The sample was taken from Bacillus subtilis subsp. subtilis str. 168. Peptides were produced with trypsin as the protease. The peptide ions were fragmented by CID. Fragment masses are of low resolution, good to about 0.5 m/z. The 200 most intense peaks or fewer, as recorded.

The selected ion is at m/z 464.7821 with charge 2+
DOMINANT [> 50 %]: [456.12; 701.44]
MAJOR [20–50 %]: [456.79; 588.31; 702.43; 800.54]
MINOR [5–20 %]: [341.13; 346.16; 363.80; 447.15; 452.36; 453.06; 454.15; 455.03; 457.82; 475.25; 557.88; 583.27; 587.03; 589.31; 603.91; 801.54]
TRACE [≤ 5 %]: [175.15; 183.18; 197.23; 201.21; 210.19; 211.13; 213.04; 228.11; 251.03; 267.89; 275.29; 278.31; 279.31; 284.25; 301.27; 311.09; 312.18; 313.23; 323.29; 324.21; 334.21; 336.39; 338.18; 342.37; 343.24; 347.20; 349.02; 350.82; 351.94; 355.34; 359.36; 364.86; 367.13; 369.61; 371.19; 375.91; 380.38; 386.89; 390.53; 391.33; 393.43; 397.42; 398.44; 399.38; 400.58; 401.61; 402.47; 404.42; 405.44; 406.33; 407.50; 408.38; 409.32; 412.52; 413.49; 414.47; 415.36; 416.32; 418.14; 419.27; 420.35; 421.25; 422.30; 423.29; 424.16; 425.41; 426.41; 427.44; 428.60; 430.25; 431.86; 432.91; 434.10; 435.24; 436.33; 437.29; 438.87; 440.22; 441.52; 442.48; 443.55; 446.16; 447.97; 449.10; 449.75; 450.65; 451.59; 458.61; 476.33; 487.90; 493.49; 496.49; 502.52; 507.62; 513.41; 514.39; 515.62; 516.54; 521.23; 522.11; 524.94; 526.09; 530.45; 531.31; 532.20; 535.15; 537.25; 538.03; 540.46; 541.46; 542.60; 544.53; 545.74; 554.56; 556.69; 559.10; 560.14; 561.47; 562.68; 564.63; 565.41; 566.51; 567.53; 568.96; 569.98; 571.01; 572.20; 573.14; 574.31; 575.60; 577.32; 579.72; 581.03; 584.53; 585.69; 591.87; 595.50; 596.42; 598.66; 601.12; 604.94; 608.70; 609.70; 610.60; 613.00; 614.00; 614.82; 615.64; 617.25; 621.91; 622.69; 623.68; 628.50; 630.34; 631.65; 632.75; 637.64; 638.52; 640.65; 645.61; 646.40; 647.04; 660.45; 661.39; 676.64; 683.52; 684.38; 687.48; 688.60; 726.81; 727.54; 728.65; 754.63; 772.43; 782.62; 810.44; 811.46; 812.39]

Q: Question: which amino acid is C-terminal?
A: Residue: arginine (R).

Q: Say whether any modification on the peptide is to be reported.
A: Modifications to report: none.

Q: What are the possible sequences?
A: KVLLEGNR
Certainty: almost certain

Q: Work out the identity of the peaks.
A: b2-NH3 at 211.13, b2 at 228.11, b3-H2O at 323.29, b3-NH3 at 324.21, b3 at 341.13, y3 at 346.16, b4-H2O at 436.33, prec-H2O²⁺ at 456.12, y4 at 475.25, y4 M+1 at 476.33, b5 at 583.27, y5 at 588.31, y5 M+1 at 589.31, y6 at 701.44, y6 M+1 at 702.43, y7 at 800.54, y7 M+1 at 801.54

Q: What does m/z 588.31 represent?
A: The ion at m/z 588.31 is y5, corresponding to the last 5 residues (LEGNR), charge 1+.

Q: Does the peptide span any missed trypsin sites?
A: 1, after K1.

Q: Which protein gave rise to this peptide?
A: DNA-directed RNA polymerase subunit beta' (rpoC, P37871), residues 1105 to 1112.

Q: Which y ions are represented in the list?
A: y3, y4, y5, y6 and y7.